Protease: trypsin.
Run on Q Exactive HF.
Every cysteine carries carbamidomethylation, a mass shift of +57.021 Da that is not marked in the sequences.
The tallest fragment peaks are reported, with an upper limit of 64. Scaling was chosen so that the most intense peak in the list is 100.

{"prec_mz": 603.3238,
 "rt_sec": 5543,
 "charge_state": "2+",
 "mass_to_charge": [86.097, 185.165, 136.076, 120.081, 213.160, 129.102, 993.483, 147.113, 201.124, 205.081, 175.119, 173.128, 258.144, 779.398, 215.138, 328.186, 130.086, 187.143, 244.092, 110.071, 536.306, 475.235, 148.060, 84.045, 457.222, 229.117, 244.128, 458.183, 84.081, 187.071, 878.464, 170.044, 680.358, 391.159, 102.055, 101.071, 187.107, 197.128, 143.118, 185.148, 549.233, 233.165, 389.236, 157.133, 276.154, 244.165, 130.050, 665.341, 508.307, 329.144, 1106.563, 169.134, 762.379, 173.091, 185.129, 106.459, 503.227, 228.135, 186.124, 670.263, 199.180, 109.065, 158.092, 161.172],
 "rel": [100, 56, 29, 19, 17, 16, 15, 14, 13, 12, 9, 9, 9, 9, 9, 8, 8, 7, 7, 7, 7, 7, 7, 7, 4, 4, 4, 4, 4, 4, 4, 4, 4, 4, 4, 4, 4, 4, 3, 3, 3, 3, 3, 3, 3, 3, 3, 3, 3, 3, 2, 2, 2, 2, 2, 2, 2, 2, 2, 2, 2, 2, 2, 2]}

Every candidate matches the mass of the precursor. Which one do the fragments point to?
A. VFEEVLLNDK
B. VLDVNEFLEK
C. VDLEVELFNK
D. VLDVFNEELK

B, peptide VLDVNEFLEK. In terms of matched b and y ions, the counts are 2 for A, 11 for B, 5 for C and 8 for D.

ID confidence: 99%
Peak labels: [(147.113, "y1"), (276.154, "y2"), (389.236, "y3"), (536.306, "y4"), (665.341, "y5"), (779.398, "y6"), (878.464, "y7"), (993.483, "y8"), (1106.563, "y9"), (213.160, "b2"), (328.186, "b3"), (129.102, "y1-H2O"), (130.086, "y1-NH3"), (258.144, "y2-H2O"), (762.379, "y6-NH3"), (185.165, "a2"), (201.124, "int LD-CO"), (229.117, "int LD"), (244.092, "int NE"), (329.144, "int DVN"), (391.159, "int NEF"), (458.183, "int DVNE"), (84.045, "imm E-H2O"), (84.081, "imm K-NH3"), (86.097, "imm L/I"), (102.055, "imm E"), (120.081, "imm F")]